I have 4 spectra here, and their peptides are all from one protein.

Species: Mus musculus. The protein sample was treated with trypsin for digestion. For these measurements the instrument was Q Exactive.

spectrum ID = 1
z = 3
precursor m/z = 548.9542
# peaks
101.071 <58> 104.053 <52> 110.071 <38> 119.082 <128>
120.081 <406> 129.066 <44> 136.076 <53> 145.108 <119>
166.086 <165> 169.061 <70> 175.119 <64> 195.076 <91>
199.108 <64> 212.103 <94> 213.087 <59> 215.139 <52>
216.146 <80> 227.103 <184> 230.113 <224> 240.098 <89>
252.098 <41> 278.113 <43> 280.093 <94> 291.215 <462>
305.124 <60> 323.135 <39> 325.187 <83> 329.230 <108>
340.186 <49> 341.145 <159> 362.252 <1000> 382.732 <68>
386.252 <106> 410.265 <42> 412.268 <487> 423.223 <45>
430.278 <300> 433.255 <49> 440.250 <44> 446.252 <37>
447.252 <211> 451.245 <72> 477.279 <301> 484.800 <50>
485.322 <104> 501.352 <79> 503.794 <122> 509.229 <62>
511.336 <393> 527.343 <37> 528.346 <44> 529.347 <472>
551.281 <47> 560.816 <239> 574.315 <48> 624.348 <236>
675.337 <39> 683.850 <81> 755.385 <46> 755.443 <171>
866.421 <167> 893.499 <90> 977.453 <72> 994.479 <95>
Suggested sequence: (+144.10)-AK(+144.10)FEELNMDLF (99%)
Ion assignments:
m/z 120.081: imm. F
m/z 560.816: b7++
m/z 447.252: b5++
m/z 166.086: y1
m/z 503.794: b6++
m/z 145.108: tag ion
m/z 893.499: b5
m/z 683.850: b9++
m/z 216.146: b1
m/z 382.732: b4++
m/z 104.053: imm. M
m/z 675.337: b9-NH3++

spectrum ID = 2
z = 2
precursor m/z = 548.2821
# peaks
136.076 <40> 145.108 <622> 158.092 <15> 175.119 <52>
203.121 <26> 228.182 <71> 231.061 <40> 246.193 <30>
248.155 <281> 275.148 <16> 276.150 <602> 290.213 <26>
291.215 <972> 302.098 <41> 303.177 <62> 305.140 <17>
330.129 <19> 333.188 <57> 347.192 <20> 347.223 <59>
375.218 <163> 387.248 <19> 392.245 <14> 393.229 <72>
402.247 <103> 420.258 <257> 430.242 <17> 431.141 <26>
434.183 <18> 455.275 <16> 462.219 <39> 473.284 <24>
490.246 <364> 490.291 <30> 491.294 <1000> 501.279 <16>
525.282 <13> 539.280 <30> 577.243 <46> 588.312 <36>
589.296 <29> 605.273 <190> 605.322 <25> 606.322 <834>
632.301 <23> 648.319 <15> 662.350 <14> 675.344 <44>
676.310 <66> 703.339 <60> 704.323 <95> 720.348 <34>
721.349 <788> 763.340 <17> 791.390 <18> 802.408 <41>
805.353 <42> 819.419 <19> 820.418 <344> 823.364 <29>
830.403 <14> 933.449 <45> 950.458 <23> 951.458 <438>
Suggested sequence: (+144.10)-MVN(+0.98)DAEK(+144.10) (99%)
Ion assignments:
m/z 491.294: y3
m/z 291.215: y1
m/z 606.322: y4
m/z 721.349: y5
m/z 145.108: tag ion
m/z 276.150: b1
m/z 490.246: b3
m/z 820.418: y6
m/z 248.155: a1
m/z 420.258: y2
m/z 605.273: b4
m/z 375.218: b2
m/z 402.247: y2-H2O
m/z 704.323: y5-NH3
m/z 676.310: b5
m/z 703.339: y5-H2O
m/z 347.223: a2
m/z 805.353: b6
m/z 302.098: internal-N(+0.98)DA
m/z 802.408: y6-H2O
m/z 231.061: internal-N(+0.98)D
m/z 588.312: y4-H2O
m/z 539.280: prec-H2O++
m/z 589.296: y4-NH3
m/z 431.141: internal-N(+0.98)DAE
m/z 473.284: y3-H2O
m/z 330.129: internal-VN(+0.98)D
m/z 648.319: a5

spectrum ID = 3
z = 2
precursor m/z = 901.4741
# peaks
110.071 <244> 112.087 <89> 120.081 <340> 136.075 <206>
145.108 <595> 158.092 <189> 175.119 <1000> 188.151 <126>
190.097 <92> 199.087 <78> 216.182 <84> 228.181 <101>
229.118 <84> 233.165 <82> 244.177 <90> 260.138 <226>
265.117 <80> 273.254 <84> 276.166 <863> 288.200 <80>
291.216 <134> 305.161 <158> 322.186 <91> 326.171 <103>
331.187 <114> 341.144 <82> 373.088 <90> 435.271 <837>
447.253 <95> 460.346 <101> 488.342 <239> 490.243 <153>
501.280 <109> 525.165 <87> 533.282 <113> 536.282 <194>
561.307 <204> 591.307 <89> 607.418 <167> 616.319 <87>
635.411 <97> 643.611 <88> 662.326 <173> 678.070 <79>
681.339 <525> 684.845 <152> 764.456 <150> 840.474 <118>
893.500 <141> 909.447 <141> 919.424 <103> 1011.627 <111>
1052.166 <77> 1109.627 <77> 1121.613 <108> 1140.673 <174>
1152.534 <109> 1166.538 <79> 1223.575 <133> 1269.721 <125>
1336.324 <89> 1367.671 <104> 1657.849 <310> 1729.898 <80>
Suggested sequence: (+144.10)-AK(+144.10)FEELN(+0.98)MDLFR (99%)
Ion assignments:
m/z 175.119: y1
m/z 435.271: y3
m/z 145.108: tag ion
m/z 681.339: y5
m/z 120.081: imm. F
m/z 488.342: b2
m/z 561.307: b7++
m/z 158.092: y1-NH3
m/z 607.418: a3
m/z 305.161: y2-NH3
m/z 764.456: b4
m/z 909.447: y7
m/z 893.500: b5
m/z 188.151: a1
m/z 1121.613: b7
m/z 1367.671: b9
m/z 460.346: a2
m/z 635.411: b3
m/z 322.186: y2
m/z 112.087: imm. R-NH3
m/z 229.118: internal-LN(+0.98)

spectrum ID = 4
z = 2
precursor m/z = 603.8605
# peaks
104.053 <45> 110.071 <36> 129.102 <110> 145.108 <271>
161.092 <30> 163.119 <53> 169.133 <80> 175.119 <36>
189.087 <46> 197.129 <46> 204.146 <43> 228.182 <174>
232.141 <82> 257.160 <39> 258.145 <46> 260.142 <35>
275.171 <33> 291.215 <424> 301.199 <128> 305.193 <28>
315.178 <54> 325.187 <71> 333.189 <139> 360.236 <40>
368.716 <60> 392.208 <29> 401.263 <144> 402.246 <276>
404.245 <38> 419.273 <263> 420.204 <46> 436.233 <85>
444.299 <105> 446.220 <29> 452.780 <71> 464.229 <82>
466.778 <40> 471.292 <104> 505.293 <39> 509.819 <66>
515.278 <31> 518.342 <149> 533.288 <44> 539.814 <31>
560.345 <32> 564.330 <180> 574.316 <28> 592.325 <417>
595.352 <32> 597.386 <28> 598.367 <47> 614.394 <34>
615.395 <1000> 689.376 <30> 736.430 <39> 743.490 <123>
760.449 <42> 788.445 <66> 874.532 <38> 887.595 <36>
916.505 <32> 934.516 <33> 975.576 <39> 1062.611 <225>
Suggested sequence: STMK(+144.10)PVQK(+144.10) (99%)
Ion assignments:
m/z 615.395: y4
m/z 291.215: y1
m/z 592.325: b4
m/z 402.246: y2-NH3
m/z 145.108: tag ion
m/z 419.273: y2
m/z 564.330: a4
m/z 518.342: y3
m/z 401.263: y2-H2O
m/z 444.299: y5++
m/z 169.133: internal-PV-CO
m/z 325.187: internal-PVQ
m/z 788.445: b6
m/z 509.819: y6++
m/z 598.367: y4-NH3
m/z 189.087: b2
m/z 197.129: internal-PV
m/z 104.053: imm. M
m/z 760.449: a6
m/z 505.293: internal-TMK(+144.10)
m/z 404.245: internal-MK(+144.10)
m/z 887.595: y5
m/z 560.345: y7++
m/z 916.505: b7
m/z 595.352: prec-NH3++
m/z 161.092: a2
m/z 689.376: b5
m/z 597.386: y4-H2O
m/z 574.316: b4-H2O

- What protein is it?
  Endoplasmic reticulum chaperone BiP (Hspa5, P20029).

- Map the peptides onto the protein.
  AKFEELNMDLF (326-336), AKFEELNMDLFR (326-337), STMKPVQK (338-345), MVNDAEK (542-548).

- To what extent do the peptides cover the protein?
  Of the 655 residues in the protein, the peptides cover 27, or 4%.